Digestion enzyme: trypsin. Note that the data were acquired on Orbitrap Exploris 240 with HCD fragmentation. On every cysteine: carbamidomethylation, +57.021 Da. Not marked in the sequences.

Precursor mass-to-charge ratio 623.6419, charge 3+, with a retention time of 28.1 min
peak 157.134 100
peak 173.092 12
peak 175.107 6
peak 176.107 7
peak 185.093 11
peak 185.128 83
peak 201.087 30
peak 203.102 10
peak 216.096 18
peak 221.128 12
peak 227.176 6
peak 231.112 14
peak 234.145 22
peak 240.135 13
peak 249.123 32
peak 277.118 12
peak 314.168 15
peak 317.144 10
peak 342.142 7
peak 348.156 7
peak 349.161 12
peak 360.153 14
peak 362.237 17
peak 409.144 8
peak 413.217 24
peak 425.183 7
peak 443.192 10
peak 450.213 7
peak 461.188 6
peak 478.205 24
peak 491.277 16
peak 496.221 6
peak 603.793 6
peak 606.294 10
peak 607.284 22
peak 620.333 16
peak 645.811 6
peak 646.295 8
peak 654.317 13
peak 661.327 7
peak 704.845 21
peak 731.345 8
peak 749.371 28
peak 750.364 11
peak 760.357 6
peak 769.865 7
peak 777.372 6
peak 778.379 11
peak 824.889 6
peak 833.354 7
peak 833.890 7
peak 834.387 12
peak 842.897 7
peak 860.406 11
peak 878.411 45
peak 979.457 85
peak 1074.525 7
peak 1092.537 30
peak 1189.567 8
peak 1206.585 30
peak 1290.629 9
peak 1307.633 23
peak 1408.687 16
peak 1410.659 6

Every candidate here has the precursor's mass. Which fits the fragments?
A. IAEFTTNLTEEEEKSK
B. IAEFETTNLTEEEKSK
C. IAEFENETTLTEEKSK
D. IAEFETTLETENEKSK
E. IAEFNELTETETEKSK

IAEFTTNLTEEEEKSK, listed as A. Matched ions (b and y): 19 for A, 12 for B, 12 for C, 10 for D and 10 for E.

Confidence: confident, 99%
Fragment ions:
| m/z | ion |
|---|---|
| 157.134 | a2 |
| 173.092 | AE-28 internal |
| 175.107 | TT-28 internal |
| 185.093 | TT-18 internal |
| 185.128 | b2 |
| 201.087 | AE internal |
| 203.102 | TT internal |
| 216.096 | TN internal |
| 221.128 | FT-28 internal |
| 231.112 | FT-18 internal |
| 234.145 | y2 |
| 249.123 | FT internal |
| 277.118 | EF internal |
| 314.168 | b3 |
| 317.144 | TTN internal |
| 348.156 | AEF internal |
| 362.237 | y3 |
| 491.277 | y4 |
| 603.793 | y10^2 |
| 620.333 | y5 |
| 645.811 | y11-17^2 |
| 654.317 | y11^2 |
| 704.845 | y12^2 |
| 731.345 | y6-18 |
| 749.371 | y6 |
| 760.357 | b7-17 |
| 769.865 | y13-17^2 |
| 777.372 | b7 |
| 778.379 | y13^2 |
| 833.890 | y14-18^2 |
| 834.387 | y14-17^2 |
| 842.897 | y14^2 |
| 860.406 | y7-18 |
| 878.411 | y7 |
| 979.457 | y8 |
| 1074.525 | y9-18 |
| 1092.537 | y9 |
| 1189.567 | y10-17 |
| 1206.585 | y10 |
| 1290.629 | y11-17 |
| 1307.633 | y11 |
| 1408.687 | y12 |